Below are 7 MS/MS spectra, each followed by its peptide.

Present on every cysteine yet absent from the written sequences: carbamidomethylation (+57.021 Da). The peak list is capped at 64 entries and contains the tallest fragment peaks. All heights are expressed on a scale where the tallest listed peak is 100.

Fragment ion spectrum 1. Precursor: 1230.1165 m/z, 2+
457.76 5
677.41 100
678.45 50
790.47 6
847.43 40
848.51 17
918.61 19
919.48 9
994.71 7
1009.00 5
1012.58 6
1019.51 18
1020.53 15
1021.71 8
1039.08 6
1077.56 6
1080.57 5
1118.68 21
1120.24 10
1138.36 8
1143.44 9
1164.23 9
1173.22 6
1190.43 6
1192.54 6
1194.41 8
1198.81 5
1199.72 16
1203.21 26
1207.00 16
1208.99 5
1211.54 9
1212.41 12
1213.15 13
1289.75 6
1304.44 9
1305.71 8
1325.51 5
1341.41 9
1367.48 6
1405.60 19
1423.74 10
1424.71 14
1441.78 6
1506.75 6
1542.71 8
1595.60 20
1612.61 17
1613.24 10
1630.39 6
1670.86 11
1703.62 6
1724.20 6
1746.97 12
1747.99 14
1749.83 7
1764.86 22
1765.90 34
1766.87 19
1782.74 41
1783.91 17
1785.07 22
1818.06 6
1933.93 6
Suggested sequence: GVNTAAQNGQLTADVTAGLPAGNYR
How sure: high
Modifications: none | Bonds covered: 10 of 24 | From protein: Uncharacterized protein (M408DRAFT_66163, A0A0C2XNY4) | Protein positions: 163-187
Assigned peaks: 677.41 y_6, 790.47 y_7, 847.43 y_8, 918.61 y_9, 1019.51 y_10, 1118.68 y_11, 1304.44 y_13, 1405.60 y_14, 1818.06 y_18, 1009.00 y_20++, 1341.41 b_14, 1612.61 b_17, 1782.74 b_19, 1192.54 y_24-H2O++, 1138.36 b_12-NH3, 1423.74 b_15-NH3, 1764.86 b_19-H2O, 1765.90 b_19-NH3, 1933.93 b_21-NH3, 678.45 y_6 iso1, 848.51 y_8 iso1, 919.48 y_9 iso1, 1766.87 b_19-NH3 iso1, 1783.91 b_19 iso1

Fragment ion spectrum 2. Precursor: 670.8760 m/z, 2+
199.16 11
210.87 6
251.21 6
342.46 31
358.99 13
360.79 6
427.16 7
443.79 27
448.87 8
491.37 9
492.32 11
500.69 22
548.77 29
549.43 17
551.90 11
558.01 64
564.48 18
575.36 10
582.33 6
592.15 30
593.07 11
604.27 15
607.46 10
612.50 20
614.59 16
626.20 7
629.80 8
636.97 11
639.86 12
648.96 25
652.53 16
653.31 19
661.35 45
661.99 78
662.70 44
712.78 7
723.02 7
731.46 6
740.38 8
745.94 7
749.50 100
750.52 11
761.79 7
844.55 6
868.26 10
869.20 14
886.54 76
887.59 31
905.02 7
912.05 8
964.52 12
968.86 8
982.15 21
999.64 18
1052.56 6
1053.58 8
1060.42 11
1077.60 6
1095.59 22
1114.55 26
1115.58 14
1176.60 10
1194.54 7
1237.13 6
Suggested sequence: LIDLHSSSEIVK
How sure: very high
Modifications: none | Bonds covered: 8 of 11 | From protein: Small ribosomal subunit protein uS10 domain-containing protein (M408DRAFT_166523, A0A0C3B7X6) | Protein positions: 94-105
Assigned peaks: 575.36 y_5, 749.50 y_7, 886.54 y_8, 443.79 y_8++, 999.64 y_9, 1114.55 y_10, 558.01 y_10++, 614.59 y_11++, 342.46 b_3, 592.15 b_5, 1095.59 b_10, 1194.54 b_11, 731.46 y_7-H2O, 964.52 b_9-H2O, 1077.60 b_10-H2O, 1176.60 b_11-H2O, 199.16 a_2, 564.48 a_5, 661.99 prec-H2O++, 593.07 b_5 iso1, 750.52 y_7 iso1, 887.59 y_8 iso1, 1115.58 y_10 iso1

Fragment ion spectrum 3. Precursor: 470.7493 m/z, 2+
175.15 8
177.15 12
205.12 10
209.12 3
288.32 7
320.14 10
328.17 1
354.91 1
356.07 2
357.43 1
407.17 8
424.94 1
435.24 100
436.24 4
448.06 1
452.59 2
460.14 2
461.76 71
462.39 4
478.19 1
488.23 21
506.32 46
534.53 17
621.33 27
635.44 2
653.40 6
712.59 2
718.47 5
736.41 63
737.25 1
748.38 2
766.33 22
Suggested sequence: GFDSVFLR
How sure: very high
Modifications: none | Bonds covered: 6 of 7 | From protein: beta-glucosidase (M408DRAFT_18815, A0A0C3BQT7) | Protein positions: 693-700
Assigned peaks: 175.15 y_1, 288.32 y_2, 435.24 y_3, 534.53 y_4, 621.33 y_5, 736.41 y_6, 205.12 b_2, 320.14 b_3, 407.17 b_4, 506.32 b_5, 653.40 b_6, 766.33 b_7, 718.47 y_6-H2O, 488.23 b_5-H2O, 748.38 b_7-H2O, 177.15 a_2, 461.76 prec-H2O++, 436.24 y_3 iso1, 737.25 y_6 iso1

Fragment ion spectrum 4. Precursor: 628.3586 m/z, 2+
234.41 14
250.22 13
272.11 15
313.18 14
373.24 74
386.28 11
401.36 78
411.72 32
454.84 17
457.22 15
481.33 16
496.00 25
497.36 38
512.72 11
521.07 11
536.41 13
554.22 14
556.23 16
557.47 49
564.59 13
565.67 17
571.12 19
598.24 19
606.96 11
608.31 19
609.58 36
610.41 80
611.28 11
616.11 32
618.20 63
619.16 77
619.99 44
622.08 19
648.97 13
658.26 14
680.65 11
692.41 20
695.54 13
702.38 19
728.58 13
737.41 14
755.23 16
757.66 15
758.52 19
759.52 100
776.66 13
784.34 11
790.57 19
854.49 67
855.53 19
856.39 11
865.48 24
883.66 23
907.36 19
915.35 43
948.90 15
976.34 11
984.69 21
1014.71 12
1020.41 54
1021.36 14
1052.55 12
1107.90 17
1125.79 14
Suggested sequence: AGLVGVGDLTTPR
How sure: very high
Modifications: none | Bonds covered: 7 of 12
Assigned peaks: 272.11 y_2, 373.24 y_3, 702.38 y_6, 759.52 y_7, 915.35 y_9, 1014.71 y_10, 564.59 y_11++, 497.36 b_6, 554.22 b_7, 883.66 b_10, 984.69 b_11, 457.22 y_4-NH3, 536.41 b_7-H2O, 865.48 b_10-H2O, 619.16 prec-H2O++

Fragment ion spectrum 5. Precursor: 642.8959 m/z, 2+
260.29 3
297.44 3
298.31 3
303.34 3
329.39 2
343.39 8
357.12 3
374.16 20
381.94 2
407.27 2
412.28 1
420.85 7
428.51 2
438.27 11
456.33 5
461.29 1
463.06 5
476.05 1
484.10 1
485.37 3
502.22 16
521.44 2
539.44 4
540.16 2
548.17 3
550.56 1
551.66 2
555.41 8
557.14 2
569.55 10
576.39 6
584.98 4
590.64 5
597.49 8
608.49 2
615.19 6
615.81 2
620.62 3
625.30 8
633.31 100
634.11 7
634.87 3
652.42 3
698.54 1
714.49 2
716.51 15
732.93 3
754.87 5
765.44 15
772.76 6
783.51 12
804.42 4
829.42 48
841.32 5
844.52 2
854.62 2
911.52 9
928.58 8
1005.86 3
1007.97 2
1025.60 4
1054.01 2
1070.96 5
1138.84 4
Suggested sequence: ITAAVITLQNLK
How sure: very high
Modifications: none | Bonds covered: 8 of 11 | From protein: Uncharacterized protein (M408DRAFT_59130, A0A0C3BBU8) | Protein positions: 66-77
Assigned peaks: 260.29 y_2, 374.16 y_3, 502.22 y_4, 615.19 y_5, 716.51 y_6, 829.42 y_7, 928.58 y_8, 456.33 b_5, 569.55 b_6, 783.51 b_8, 911.52 b_9, 1025.60 b_10, 1138.84 b_11, 485.37 y_4-NH3, 597.49 y_5-H2O, 438.27 b_5-H2O, 652.42 b_7-H2O, 765.44 b_8-H2O

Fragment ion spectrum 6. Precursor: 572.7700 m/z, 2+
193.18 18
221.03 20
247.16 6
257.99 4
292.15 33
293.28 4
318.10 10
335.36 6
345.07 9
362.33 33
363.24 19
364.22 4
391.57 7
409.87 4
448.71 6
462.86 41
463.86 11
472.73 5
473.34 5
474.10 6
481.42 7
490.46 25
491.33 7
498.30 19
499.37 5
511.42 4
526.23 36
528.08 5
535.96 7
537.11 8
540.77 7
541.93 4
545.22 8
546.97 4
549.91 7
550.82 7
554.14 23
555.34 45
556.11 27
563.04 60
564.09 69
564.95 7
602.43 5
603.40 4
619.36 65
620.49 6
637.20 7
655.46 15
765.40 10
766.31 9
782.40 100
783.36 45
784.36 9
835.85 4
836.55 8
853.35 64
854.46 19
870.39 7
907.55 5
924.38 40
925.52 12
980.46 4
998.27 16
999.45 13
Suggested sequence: GYAAYEQSQK
How sure: very high
Modifications: none | Bonds covered: 8 of 9 | From protein: DUF7721 domain-containing protein (M408DRAFT_331998, A0A0C2X442) | Protein positions: 5-14
Assigned peaks: 362.33 y_3, 490.46 y_4, 619.36 y_5, 782.40 y_6, 853.35 y_7, 924.38 y_8, 462.86 y_8++, 221.03 b_2, 292.15 b_3, 526.23 b_5, 655.46 b_6, 870.39 b_8, 998.27 b_9, 473.34 y_4-NH3, 602.43 y_5-NH3, 836.55 y_7-NH3, 907.55 y_8-NH3, 637.20 b_6-H2O, 980.46 b_9-H2O, 193.18 a_2, 498.30 a_5, 345.07 b_4-H2O or y_3-NH3, 765.40 b_7-H2O or y_6-NH3, 564.09 prec-H2O++, 491.33 y_4 iso1, 620.49 y_5 iso1, 854.46 y_7 iso1, 925.52 y_8 iso1, 999.45 b_9 iso1

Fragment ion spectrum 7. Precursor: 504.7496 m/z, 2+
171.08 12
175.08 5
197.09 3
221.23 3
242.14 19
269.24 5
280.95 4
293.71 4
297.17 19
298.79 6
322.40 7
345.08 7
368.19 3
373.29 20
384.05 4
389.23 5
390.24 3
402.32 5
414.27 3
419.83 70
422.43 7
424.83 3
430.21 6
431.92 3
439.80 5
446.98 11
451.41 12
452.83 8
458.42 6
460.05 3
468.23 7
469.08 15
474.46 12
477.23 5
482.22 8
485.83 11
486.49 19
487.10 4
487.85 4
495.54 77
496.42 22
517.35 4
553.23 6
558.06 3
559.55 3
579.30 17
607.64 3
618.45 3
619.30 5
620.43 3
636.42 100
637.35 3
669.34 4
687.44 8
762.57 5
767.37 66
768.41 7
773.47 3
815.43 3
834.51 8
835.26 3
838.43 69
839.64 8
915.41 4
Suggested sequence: AVAMGQEFR
How sure: very high
Modifications: none | Bonds covered: 7 of 8 | From protein: beta-glucosidase (M408DRAFT_18815, A0A0C3BQT7) | Protein positions: 126-134
Assigned peaks: 175.08 y_1, 322.40 y_2, 451.41 y_3, 579.30 y_4, 636.42 y_5, 767.37 y_6, 838.43 y_7, 419.83 y_7++, 171.08 b_2, 242.14 b_3, 373.29 b_4, 430.21 b_5, 687.44 b_7, 834.51 b_8, 618.45 y_5-H2O, 619.30 y_5-NH3, 669.34 b_7-H2O, 495.54 prec-H2O++, 637.35 y_5 iso1, 768.41 y_6 iso1

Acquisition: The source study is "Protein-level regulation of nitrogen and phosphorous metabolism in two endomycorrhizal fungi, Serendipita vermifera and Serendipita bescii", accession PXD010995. The sample was sourced from Serendipita vermifera MAFF 305830. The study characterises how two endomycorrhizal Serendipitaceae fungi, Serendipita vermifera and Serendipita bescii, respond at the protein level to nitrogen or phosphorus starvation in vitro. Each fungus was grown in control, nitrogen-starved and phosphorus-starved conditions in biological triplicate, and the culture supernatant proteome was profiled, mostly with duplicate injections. Fungal material lysed in SDS buffer, proteins TCA-precipitated, denatured, reduced and trypsin-digested; peptides analysed by two-dimensional LC-MS/MS on an LTQ Orbitrap. The peptides result from digestion with trypsin. Expect fragment mass errors of up to 0.5 m/z.